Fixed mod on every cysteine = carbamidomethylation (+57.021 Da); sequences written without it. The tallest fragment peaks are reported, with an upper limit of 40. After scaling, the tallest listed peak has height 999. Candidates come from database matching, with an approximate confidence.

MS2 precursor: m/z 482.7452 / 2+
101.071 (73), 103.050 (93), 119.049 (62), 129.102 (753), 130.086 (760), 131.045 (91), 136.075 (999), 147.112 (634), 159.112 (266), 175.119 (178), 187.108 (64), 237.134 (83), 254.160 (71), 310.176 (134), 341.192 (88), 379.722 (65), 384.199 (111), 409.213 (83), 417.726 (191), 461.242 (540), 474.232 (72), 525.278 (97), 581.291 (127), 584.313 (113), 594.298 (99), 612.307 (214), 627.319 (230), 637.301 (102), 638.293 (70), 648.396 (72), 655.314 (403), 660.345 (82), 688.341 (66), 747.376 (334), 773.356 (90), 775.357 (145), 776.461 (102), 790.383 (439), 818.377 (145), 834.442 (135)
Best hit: (carb)-SPRPSSYK
Probability: 0.90
Next best: n/a
Molecular formula: C41H65N13O14
Explained intensity: 70%
From protein: Plasminogen (PLG, P00747)
Organism: Homo sapiens
Precursor neutral mass: 963.476 Da
Assignments:
  147.112 y1
  310.176 y2
  581.291 y5
  834.442 y7
  417.726 y7^2
  131.045 b1
  384.199 b3
  655.314 b6
  818.377 b7
  129.102 y1-18
  130.086 y1-17
  409.213 y7-17^2
  637.301 b6-18
  638.293 b6-17
  103.050 a1
  627.319 a6
  790.383 a7
  474.232 precursor-17^2
  254.160 int PR
  341.192 int RPS
  525.278 int PRPSS
  688.341 int PRPSSY
  136.075 immonium Y

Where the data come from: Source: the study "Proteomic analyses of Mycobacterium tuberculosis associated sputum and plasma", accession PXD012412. The study's record names Mycobacterium tuberculosis and Homo sapiens. Sample details: material: blood plasma; extract: FASP tryptic digest. Enzymatic digestion was performed using trypsin. The instrument was Q Exactive, and the fragmentation method was HCD.